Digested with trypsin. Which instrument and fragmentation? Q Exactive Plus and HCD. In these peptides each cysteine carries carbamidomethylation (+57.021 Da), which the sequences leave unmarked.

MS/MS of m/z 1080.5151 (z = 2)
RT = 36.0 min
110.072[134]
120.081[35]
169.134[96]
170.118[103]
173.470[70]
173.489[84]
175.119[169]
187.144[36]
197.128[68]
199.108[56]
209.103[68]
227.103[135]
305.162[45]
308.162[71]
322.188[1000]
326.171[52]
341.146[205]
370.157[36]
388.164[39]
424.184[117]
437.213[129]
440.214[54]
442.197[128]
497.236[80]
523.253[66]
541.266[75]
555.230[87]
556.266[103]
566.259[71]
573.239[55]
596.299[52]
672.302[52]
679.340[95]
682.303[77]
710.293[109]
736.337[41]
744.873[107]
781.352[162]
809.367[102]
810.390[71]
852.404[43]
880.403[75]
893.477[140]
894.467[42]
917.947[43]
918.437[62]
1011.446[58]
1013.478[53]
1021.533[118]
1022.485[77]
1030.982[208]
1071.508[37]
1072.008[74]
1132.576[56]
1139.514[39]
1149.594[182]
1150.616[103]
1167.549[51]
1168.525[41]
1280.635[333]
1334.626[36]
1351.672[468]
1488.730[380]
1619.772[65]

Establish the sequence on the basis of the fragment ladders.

The precursor at m/z 1080.5151 with charge 2+ has a neutral mass of 2159.016 Da.

y series (read from the C-terminus; start 19.018, water plus a proton):
y1 175.119: +156.101 = R
y2 322.188: +147.069 = F
y3 437.213: +115.025 = D
y4 566.259: +129.046 = E
y5 679.340: +113.081 = L/I
y(n) 893.477: +214.137 = a mass that would fit L/I + T
y(n) 1021.533: +128.056 = Q
y(n) 1149.594: +128.061 = Q
y(n) 1280.635: +131.041 = M
y(n) 1351.672: +71.037 = A
y(n) 1488.730: +137.058 = H
y(n) 1619.772: +131.042 = M
Step from the final y ion to the whole peptide (MH+): 540.25 = a gap of unknown composition

b series read N-terminus first; origin at a proton (1.007):
b2 197.128: +196.121 = a mass that would fit P + V
b3 326.171: +129.043 = E
b4 440.214: +114.043 = N
b5 541.266: +101.052 = T
b6 672.302: +131.036 = M
b7 809.367: +137.065 = H
b8 880.403: +71.036 = A
b9 1011.446: +131.043 = M
b10 1139.514: +128.068 = Q

Partial sequence: (196.121 Da)ENTMHAMQQ(214.137 Da)LEDFR. Any L could be I.

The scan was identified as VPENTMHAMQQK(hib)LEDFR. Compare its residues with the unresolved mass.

196.121 Da is VP, whose residues add up to 196.121.
214.137 Da is K(hib), whose residues add up to 214.132.
Peptide mass: 2159.014 Da (calculated).

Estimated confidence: 90%
Peak labels:
H immonium 110.072
F immonium 120.081
a2 169.134
y1 175.119
b2 197.128
internal-PE-CO 199.108
internal-HA 209.103
internal-PE 227.103
y2-NH3 305.162
b3-H2O 308.162
y2 322.188
b3 326.171
internal-PEN 341.146
internal-TMH 370.157
internal-MQQ 388.164
y3 437.213
b4 440.214
internal-PENT 442.197
b5-H2O 523.253
b5 541.266
y4 566.259
internal-PENTM 573.239
b6 672.302
y5 679.340
internal-PENTMH 710.293
y11++ 744.873
b7 809.367
y12++ 810.390
y13-NH3++ 852.404
b8 880.403
y6 893.477
y14++ 917.947
b9 1011.446
y7 1021.533
y16-NH3++ 1022.485
y16++ 1030.982
p-H2O++ 1071.508
p-NH3++ 1072.008
y8-NH3 1132.576
b10 1139.514
y8 1149.594
y9 1280.635
y10-NH3 1334.626
y10 1351.672
y11 1488.730
y12 1619.772